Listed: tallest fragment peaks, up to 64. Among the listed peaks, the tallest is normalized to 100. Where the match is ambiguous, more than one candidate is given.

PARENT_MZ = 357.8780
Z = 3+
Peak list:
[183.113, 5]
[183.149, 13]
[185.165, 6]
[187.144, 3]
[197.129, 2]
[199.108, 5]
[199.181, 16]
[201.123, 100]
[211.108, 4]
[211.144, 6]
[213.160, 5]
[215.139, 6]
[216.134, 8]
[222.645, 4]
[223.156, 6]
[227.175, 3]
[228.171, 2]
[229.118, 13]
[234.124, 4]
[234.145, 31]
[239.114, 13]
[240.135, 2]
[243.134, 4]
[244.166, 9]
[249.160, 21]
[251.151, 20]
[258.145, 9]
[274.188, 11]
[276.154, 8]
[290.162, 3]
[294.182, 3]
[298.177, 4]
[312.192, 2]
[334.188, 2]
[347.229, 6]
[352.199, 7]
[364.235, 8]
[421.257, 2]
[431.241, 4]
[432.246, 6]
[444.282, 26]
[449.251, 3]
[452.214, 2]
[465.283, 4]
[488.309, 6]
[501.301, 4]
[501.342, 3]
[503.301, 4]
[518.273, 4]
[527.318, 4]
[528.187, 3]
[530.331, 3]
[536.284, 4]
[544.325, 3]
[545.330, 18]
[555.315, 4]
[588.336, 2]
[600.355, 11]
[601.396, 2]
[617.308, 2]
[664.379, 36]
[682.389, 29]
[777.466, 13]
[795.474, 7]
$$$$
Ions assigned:
m/z 234.15: y2
m/z 347.23: y3
m/z 444.28: y4
m/z 222.65: y4²⁺
m/z 545.33: y5
m/z 682.39: y6
m/z 795.47: y7
m/z 216.13: y2-H2O
m/z 527.32: y5-H2O
m/z 664.38: y6-H2O
m/z 777.47: y7-H2O
m/z 249.16: a2
m/z 294.18: internal-TPI-H2O
m/z 298.18: internal-PIS
m/z 312.19: internal-TPI
m/z 334.19: internal-LHT-H2O
m/z 352.20: internal-LHT
m/z 364.24: internal-LLH
m/z 449.25: internal-LHTP
m/z 465.28: internal-LLHT
Top hit: YLLHTPISK [0.99]
Calculated monoisotopic mass: 1070.6124 Da; Backbone bonds with an ion: 6 of 8; Measured neutral mass: 1070.612 Da; Order not shown by the fragments: Y1-L2, S8-K9

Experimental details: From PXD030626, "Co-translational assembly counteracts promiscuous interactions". The sample derives from Saccharomyces cerevisiae. Recorded for this sample: material: affinity pull-down eluate. Peptides were produced with trypsin as the protease. The mass spectrometer was Orbitrap Fusion Lumos. Processing: isotope clusters collapsed and converted to charge 1; other peaks left as measured.